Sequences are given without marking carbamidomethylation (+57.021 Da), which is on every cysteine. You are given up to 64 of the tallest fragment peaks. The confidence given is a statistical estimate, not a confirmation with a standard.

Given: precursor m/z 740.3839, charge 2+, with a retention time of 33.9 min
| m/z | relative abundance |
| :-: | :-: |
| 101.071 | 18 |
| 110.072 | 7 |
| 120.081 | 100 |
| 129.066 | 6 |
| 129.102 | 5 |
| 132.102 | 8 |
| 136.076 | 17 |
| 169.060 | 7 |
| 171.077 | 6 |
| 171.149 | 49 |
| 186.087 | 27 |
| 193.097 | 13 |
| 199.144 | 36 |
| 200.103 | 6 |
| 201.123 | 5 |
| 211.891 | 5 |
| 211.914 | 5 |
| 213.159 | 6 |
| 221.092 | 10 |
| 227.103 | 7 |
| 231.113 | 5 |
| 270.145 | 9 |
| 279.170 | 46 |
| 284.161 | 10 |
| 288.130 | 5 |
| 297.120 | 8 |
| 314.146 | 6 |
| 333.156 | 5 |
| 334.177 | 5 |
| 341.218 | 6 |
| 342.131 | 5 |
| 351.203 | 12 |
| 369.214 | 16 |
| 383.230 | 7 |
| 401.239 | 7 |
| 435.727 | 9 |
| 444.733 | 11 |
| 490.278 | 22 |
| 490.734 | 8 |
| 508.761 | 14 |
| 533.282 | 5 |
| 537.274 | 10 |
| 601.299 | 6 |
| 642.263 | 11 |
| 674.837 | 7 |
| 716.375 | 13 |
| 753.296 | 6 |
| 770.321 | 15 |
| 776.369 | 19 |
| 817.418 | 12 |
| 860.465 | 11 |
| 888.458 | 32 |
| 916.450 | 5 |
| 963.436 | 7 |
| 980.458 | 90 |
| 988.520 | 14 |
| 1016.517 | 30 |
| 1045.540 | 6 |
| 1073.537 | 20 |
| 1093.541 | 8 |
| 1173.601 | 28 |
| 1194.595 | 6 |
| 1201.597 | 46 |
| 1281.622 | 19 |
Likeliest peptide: GYLRPETAQGQFL [firm, 99%]
Modified residues: none; Mass error: +1.0 ppm; Explained intensity: 57%; Protein: Glycine--tRNA ligase 1, mitochondrial (GRS1, P38088); Position in protein: 246-258; Observed mass: 1478.753 Da; Order not shown by the fragments: G1-Y2, P5-E6
Ion assignments:
  101.071 Imm-Q
  120.081 Imm-F
  132.102 y1
  136.076 Imm-Y
  186.087 int QG
  193.097 a2
  200.103 int AQ
  221.092 b2
  227.103 int PE
  279.170 y2
  314.146 int QGQ
  333.156 int GQF
  334.177 b3
  435.727 b8-H2O++
  444.733 b8++
  490.278 b4
  508.761 b9++
  537.274 b10++
  601.299 b11++
  674.837 b12++
  716.375 b6
  817.418 b7
  860.465 a8
  888.458 b8
  988.520 a9
  1016.517 b9
  1045.540 a10
  1073.537 b10
  1173.601 a11
  1201.597 b11

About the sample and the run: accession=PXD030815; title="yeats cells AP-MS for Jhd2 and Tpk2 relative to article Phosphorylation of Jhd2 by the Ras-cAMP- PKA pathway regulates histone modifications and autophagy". The biological source of the sample is Saccharomyces cerevisiae. Conditions of this sample: material: affinity-purified protein complexes from cell lysate; medium: YPD rich medium; time: grown to OD600 1.0; extract: anti-FLAG or IgG bead affinity purification, on-bead trypsin digest. Digestion protease: trypsin. MS instrument: Q Exactive HF | fragmentation: HCD.